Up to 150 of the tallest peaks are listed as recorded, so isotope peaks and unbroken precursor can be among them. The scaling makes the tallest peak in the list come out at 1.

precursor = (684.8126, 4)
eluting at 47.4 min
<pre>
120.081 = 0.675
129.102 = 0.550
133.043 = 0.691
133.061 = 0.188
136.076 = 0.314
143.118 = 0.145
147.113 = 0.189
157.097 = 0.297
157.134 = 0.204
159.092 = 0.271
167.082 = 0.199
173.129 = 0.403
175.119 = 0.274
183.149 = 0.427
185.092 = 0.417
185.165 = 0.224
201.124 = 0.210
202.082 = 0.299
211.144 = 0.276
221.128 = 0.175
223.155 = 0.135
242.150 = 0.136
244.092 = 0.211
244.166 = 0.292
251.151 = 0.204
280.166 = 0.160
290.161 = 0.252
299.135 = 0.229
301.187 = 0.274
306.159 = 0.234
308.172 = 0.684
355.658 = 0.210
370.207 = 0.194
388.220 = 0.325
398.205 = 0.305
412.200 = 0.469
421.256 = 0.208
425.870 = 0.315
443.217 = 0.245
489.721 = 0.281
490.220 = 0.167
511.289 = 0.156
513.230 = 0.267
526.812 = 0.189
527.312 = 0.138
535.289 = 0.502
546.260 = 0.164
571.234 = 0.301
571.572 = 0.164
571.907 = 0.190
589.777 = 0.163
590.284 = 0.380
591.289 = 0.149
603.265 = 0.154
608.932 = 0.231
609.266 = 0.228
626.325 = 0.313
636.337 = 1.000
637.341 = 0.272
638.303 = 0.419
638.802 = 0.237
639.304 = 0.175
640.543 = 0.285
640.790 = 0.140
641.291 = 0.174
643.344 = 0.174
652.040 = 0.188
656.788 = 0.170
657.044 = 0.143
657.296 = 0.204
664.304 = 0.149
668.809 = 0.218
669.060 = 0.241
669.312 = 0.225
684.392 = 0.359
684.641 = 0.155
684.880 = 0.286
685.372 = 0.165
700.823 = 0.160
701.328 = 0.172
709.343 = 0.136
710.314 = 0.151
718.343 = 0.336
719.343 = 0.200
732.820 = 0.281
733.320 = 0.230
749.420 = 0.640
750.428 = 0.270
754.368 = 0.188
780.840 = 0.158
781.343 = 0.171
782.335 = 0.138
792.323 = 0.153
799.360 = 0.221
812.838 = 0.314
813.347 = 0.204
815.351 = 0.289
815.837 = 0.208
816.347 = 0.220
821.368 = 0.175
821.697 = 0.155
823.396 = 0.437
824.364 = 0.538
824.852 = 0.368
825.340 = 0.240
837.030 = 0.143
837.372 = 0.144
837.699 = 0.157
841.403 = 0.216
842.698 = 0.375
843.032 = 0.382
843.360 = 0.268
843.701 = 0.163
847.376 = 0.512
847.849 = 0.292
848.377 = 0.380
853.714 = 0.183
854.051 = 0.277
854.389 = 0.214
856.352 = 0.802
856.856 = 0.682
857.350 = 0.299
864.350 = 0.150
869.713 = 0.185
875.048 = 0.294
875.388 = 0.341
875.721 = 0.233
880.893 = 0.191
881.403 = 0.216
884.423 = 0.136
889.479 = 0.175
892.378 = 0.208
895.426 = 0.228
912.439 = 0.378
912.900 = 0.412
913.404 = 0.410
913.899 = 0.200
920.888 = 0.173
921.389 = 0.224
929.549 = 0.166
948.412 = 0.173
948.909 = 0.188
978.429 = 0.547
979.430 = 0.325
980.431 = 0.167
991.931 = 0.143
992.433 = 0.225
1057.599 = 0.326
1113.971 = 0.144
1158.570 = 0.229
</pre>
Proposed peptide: LPSNVDQSALSC(cam)SLSADGM(ox)LTFSGPK with a potassium ion in place of a proton (+37.956 Da) (unlocalised) 90%
Protein's organism: Bos taurus
Peak annotations:
y1 +K: 147.113
y2 +P: 244.166
y3 +G: 301.187
y4 +S: 388.220
y5 +F: 535.289
y6 +T: 636.337
y7 +L: 749.420
y14(2+): 732.820
y15(2+) +C(cam): 812.838
y16(2+) +S: 856.352
y17(2+) +L: 912.900
y18(2+) +A: 948.412
y19(2+) +S: 991.931
b2 +LP: 211.144
b5 +SNV: 511.289
b6 +D: 626.325
b7 +Q: 754.368
b8 +S: 841.403
b9 +A: 912.439
y1-18: 129.102
y4-18: 370.207
y9-64: 889.479
y14-64(2+): 700.823
y15-64(2+): 780.840
y16-17(2+): 847.849
y17-64(2+): 880.893
b3-18: 280.166
b8-18: 823.396
b8-17: 824.364
b9-17: 895.426
a2: 183.149
precursor-64(4+): 668.809
int. PSN: 299.135
int. PSNV: 398.205
int. PSNVD: 513.230
int. PSNVDQ: 641.291
immonium F: 120.081
immonium C(cam): 133.043
y6 isotope: 637.341
precursor-64(4+) isotope: 669.060
precursor-64(4+) 2nd isotope: 669.312
y14-64(2+) isotope: 701.328
y14(2+) isotope: 733.320
y7 isotope: 750.428
y15-64(2+) isotope: 781.343
y16(2+) isotope: 856.856
y16(2+) 2nd isotope: 857.350
y17-64(2+) isotope: 881.403
y17(2+) isotope: 913.404
y17(2+) 2nd isotope: 913.899
y18(2+) isotope: 948.909
y19(2+) isotope: 992.433

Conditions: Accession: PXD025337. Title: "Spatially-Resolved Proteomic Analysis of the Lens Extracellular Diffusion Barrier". Biological source: Bos taurus. Experimental condition: material: lens cortex (laser capture microdissected). Cleavage enzyme: trypsin. The fragmentation method was HCD, and the measurements were made on Q Exactive Plus.